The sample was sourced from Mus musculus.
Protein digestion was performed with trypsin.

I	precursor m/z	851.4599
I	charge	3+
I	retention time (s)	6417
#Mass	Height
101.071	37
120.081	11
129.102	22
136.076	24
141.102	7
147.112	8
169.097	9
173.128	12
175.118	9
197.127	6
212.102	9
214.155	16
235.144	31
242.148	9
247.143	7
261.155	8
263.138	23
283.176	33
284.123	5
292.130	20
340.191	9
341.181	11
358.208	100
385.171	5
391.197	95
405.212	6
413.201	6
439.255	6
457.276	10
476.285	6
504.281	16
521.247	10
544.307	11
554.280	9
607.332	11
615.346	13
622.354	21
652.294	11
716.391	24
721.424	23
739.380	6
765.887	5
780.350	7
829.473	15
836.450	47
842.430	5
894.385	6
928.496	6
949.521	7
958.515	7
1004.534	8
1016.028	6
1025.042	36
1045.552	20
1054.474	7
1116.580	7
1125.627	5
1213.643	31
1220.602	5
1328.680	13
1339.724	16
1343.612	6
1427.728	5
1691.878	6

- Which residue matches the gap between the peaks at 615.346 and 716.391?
  A residue mass of 101.048, that of threonine (T), matches the observed gap of 101.045.

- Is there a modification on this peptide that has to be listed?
  No, there is none to report.

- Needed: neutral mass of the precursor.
  2551.358 Da, from (m/z − 1.00728) × 3.

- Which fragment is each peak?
  147.112 [y1] | 261.155 [y2] | 358.208 [y3] | 457.276 [y4] | 544.307 [y5] | 615.346 [y6] | 716.391 [y7] | 829.473 [y8] | 958.515 [y9] | 1045.552 [y10] | 1116.580 [y11] | 1213.643 [y12] | 1328.680 [y13] | 1427.728 [y14] | 1025.042 [y20++] | 263.138 [b2] | 391.197 [b3] | 504.281 [b4] | 1125.627 [b10] | 1339.724 [b12] | 129.102 [y1-H2O] | 341.181 [y3-NH3] | 1016.028 [y20-H2O++] | 235.144 [a2] | 476.285 [a4] | 141.102 [internal PA-CO] | 169.097 [internal PA] | 197.127 [internal VP] | 212.102 [internal PN] | 214.155 [internal QI-CO] | 242.148 [internal QI] | 283.176 [internal PGK] | 284.123 [internal DPA] | 292.130 [internal YQ] | 385.171 [internal PASE] | 405.212 [internal YQI] | 439.255 [internal PEIV] | 554.280 [internal PEIVD] | 622.354 [internal PGKPEI] | 101.071 [immonium Q] | 136.076 [immonium Y]

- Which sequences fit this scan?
  VYQIPGKPEIVDPASELTASVPNK (very high)